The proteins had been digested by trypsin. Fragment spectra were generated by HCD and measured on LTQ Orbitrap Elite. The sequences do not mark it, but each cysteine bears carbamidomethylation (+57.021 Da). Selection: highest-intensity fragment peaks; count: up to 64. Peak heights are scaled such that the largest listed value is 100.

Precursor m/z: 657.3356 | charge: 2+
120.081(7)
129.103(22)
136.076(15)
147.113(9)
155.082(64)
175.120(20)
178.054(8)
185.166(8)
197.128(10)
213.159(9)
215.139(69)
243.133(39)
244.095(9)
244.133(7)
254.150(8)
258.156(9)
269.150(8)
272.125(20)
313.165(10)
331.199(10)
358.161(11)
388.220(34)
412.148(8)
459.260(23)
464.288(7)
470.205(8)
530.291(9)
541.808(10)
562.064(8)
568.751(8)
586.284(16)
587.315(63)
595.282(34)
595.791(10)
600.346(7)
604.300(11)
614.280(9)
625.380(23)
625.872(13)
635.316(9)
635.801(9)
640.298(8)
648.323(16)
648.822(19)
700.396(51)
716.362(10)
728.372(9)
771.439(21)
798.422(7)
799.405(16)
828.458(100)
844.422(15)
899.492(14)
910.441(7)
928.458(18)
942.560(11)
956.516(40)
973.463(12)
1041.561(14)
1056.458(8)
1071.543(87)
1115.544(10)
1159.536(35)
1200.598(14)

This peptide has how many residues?
Residues: 15.

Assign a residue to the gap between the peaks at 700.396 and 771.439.
A residue mass of 71.037, that of alanine (A), matches the observed gap of 71.043.

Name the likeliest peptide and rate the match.
1. LEDGAGALGAAGPSK, probability 99%

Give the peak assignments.
y1-H2O = 129.103; y1 = 147.113; int(GP) = 155.082; a2 = 215.139; b2 = 243.133; int(DGA) = 244.095; y3 = 331.199; b3 = 358.161; y4 = 388.220; y5 = 459.260; y6 = 530.291; a7 = 586.284; y7 = 587.315; b7 = 614.280; p-H2O++ = 648.323; p-NH3++ = 648.822; y8 = 700.396; y9 = 771.439; y10 = 828.458; y11 = 899.492; y12 = 956.516; y13 = 1071.543; y14 = 1200.598

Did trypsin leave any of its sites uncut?
None present.

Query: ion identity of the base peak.
m/z 828.458 is y10: the last 10 residues (GALGAAGPSK), charge 1+.

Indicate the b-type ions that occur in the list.
b2, b3 and b7.